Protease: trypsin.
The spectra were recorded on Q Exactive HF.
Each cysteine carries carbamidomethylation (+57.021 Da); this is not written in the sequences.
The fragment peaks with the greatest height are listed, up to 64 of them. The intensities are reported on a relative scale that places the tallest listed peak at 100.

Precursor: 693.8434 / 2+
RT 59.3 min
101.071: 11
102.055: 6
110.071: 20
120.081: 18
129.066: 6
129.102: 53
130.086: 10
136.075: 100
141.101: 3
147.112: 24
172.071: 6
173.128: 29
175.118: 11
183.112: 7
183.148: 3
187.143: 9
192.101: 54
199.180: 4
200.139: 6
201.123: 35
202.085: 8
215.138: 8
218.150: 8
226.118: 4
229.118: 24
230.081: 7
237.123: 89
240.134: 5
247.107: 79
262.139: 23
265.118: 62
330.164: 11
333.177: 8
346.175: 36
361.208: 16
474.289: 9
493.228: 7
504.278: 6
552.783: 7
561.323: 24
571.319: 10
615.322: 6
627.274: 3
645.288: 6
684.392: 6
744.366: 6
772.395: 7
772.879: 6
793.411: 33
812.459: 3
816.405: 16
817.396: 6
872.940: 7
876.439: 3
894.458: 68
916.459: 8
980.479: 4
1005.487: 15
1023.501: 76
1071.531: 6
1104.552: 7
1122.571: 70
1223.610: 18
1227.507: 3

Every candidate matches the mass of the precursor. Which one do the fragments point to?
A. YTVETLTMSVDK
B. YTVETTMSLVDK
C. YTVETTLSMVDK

B, i.e. YTVETTMSLVDK. In terms of matched b and y ions, the counts are 10 for A, 12 for B and 10 for C.

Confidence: 99%
Ion assignments: 102.055: imm(E), 129.102: y(1)-H2O, 130.086: y(1)-NH3, 136.075: imm(Y), 147.112: y(1), 173.128: int TV-CO, 183.112: int TV-H2O, 201.123: int TV, 229.118: int VE, 237.123: a(2), 247.107: b(2)-H2O, 262.139: y(2), 265.118: b(2), 330.164: int TVE, 346.175: b(3)-H2O, 361.208: y(3), 474.289: y(4), 493.228: b(4), 552.783: y(10)-H2O^2, 561.323: y(5), 793.411: y(7), 876.439: y(8)-H2O, 894.458: y(8), 1005.487: y(9)-H2O, 1023.501: y(9), 1104.552: y(10)-H2O, 1122.571: y(10), 1223.610: y(11)